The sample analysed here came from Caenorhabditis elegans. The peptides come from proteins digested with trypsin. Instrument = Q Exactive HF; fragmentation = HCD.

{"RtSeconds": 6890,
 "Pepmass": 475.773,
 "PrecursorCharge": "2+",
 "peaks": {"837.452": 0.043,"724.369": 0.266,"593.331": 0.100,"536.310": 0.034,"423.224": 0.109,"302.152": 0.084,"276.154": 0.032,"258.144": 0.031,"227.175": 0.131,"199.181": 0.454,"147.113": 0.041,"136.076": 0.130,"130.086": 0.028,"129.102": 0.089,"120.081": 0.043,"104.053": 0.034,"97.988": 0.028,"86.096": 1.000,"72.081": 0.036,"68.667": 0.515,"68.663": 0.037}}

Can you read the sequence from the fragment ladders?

With m/z 475.773 and charge 2+, the precursor has a neutral mass of 949.531 Da.

y ladder as read from the C-terminus, with water plus a proton (19.018) as the base:
y1 147.113: +128.095 = K
y2 276.154: +129.041 = E
y3 423.224: +147.070 = F
y4 536.310: +113.086 = L/I
y5 593.331: +57.021 = G
y6 724.369: +131.038 = M
y7 837.452: +113.083 = L/I
Gap from the last y ion to MH+: 113.09 = L/I

Sequence matched: LLMGIFEK (theoretical mass 949.531 Da). These steps cannot tell L from I.

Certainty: almost certain, 99%
Fragment matches:
- 86.096: immonium L/I
- 104.053: immonium M
- 120.081: immonium F
- 129.102: y1-H2O
- 130.086: y1-NH3
- 147.113: y1
- 199.181: a2
- 227.175: b2
- 258.144: y2-H2O
- 276.154: y2
- 302.152: internal-LMG
- 423.224: y3
- 536.310: y4
- 593.331: y5
- 724.369: y6
- 837.452: y7